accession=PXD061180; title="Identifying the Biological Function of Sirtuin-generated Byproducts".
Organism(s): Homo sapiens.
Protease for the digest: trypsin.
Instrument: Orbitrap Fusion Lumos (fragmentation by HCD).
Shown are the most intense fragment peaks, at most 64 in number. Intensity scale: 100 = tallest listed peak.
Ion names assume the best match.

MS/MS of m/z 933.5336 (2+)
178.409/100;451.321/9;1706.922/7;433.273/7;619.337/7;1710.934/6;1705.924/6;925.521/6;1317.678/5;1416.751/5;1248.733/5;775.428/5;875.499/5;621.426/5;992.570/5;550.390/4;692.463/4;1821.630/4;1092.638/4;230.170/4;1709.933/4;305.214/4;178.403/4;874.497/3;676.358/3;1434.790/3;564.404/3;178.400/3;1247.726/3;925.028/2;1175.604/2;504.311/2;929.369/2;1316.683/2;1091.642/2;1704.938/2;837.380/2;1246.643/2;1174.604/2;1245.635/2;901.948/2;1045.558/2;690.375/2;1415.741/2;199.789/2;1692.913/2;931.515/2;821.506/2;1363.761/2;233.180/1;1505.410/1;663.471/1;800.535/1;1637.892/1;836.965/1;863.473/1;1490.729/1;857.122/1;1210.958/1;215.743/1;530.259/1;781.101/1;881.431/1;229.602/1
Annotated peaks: intact tag at 305.214, b1 at 433.273, y1 at 451.321, b2 at 504.311, y2 at 550.390, b3 at 619.337, y3 at 621.426, b4 at 676.358, y4 at 692.463, b5 at 775.428, y5 at 821.506, b6 at 874.497, parent-NH3^2+ at 925.028, b7 at 931.515, y7 at 992.570, b8 at 1045.558, y8 at 1091.642, b9 at 1174.604, b9 isotope at 1175.604, b10 at 1245.635, b10 isotope at 1246.643, y10 at 1247.726, b11 at 1316.683, b12 at 1415.741
Call: [TMTpro]-QAN[Deamidated]GVVGNEAAVK[TMTpro]
Estimated confidence: 99%
Monoisotopic mass: 1865.0504 Da
Mass error: +1.2 ppm
Matched intensity: 28%
Backbone bonds with an ion: 12 of 12
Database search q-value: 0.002
From protein: Translocation protein SEC63 homolog (SEC63, Q9UGP8)
Precursor neutral mass: 1865.053 Da
Order taken from the database: none